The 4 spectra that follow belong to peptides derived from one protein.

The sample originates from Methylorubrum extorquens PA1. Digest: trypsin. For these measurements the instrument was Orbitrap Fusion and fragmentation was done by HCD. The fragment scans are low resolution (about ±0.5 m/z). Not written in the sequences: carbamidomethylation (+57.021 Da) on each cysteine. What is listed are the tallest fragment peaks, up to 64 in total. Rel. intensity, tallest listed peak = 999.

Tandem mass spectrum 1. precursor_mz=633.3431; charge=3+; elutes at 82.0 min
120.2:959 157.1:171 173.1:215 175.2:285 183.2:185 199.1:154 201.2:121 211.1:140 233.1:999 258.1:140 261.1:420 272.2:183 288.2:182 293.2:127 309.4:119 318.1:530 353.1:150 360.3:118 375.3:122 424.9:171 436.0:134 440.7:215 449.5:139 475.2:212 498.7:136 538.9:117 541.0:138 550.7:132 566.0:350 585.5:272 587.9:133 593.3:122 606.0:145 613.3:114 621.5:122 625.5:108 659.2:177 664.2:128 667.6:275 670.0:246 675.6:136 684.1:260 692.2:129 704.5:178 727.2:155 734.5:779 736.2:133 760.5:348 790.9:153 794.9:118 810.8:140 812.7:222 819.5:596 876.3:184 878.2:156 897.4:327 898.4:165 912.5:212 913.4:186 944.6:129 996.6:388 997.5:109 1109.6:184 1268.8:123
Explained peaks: 175.2 [y1] | 360.3 [y3] | 475.2 [y4] | 760.5 [y7] | 897.4 [y8] | 996.6 [y9] | 498.7 [y9++] | 1109.6 [y10] | 606.0 [y11++] | 684.1 [y13++] | 734.5 [y14++] | 790.9 [y15++] | 819.5 [y16++] | 876.3 [y17++] | 261.1 [b2] | 318.1 [b3] | 157.1 [y1-H2O] | 625.5 [y12-H2O++] | 613.3 [b6-H2O] | 233.1 [a2] | 120.2 [imm. F] | 898.4 [y8 isotope] | 997.5 [y9 isotope]
Rank 1: FLGLTVGTIVHGLDDGQR (99%)

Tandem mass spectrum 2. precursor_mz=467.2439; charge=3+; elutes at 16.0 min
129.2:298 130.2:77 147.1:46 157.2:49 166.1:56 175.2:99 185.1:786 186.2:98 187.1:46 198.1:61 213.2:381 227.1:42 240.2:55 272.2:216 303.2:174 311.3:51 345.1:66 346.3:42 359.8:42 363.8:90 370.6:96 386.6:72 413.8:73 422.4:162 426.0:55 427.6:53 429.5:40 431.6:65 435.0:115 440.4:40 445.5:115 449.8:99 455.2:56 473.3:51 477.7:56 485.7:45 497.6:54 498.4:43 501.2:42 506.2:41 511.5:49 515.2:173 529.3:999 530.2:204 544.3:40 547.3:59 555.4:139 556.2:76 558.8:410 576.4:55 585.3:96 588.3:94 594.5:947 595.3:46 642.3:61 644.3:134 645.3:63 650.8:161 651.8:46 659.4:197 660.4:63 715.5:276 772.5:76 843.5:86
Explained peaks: 175.2 [y1] | 303.2 [y3] | 529.3 [y5] | 644.3 [y6] | 715.5 [y7] | 843.5 [y8] | 422.4 [y8++] | 515.2 [y10++] | 558.8 [y11++] | 594.5 [y12++] | 650.8 [y13++] | 213.2 [b2] | 157.2 [y1-H2O] | 185.1 [a2] | 530.2 [y5 isotope] | 645.3 [y6 isotope]
Rank 1: VLASGEKADPEAGR (99%)

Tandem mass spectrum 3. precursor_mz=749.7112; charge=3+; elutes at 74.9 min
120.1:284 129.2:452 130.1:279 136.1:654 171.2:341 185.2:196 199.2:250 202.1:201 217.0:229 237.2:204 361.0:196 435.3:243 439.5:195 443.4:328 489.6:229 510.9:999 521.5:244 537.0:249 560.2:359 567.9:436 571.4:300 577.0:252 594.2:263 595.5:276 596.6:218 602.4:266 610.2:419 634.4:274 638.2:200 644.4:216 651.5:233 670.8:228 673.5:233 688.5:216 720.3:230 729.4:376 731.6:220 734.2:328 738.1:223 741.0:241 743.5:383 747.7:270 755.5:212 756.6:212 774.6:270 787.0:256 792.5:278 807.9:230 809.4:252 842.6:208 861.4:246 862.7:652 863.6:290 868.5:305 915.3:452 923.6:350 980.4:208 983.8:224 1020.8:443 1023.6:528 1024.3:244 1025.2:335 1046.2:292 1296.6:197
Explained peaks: 809.4 [y7] | 923.6 [y8] | 1020.8 [y9] | 510.9 [y9++] | 521.5 [b5] | 634.4 [b6] | 747.7 [b7] | 720.3 [b13++] | 755.5 [b14++] | 792.5 [y7-NH3] | 129.2 [y1-H2O or b3++] | 862.7 [b16++ or b8] | 136.1 [imm. Y]
Rank 1: KAGYTLLDYSDPNALTDVYK (99%)

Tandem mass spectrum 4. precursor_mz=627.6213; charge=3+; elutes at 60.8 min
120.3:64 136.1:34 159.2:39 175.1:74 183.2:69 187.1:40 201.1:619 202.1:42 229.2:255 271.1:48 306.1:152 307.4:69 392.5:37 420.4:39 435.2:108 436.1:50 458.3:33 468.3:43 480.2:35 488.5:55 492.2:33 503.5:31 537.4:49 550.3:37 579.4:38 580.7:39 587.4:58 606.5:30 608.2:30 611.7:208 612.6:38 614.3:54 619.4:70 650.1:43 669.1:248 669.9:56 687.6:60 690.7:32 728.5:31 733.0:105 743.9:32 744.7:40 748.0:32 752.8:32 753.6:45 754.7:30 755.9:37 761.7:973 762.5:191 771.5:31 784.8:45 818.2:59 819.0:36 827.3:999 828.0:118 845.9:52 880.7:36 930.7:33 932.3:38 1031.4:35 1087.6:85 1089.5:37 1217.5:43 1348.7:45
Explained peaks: 175.1 [y1] | 306.1 [y2] | 435.2 [y3] | 550.3 [y4] | 611.7 [y10++] | 669.1 [y11++] | 733.0 [y12++] | 761.7 [y13++] | 827.3 [y14++] | 229.2 [b2] | 201.1 [a2]
Rank 1: DLMGQDSVRETVDEMR (99%)

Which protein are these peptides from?
Protein translocase subunit SecA (secA, B7KUB4).

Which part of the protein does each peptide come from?
FLGLTVGTIVHGLDDGQR (149-166), KAGYTLLDYSDPNALTDVYK (458-477), VLASGEKADPEAGR (566-579), DLMGQDSVRETVDEMR (698-713).

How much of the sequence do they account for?
Residue count: 68 covered of 970 total (7%).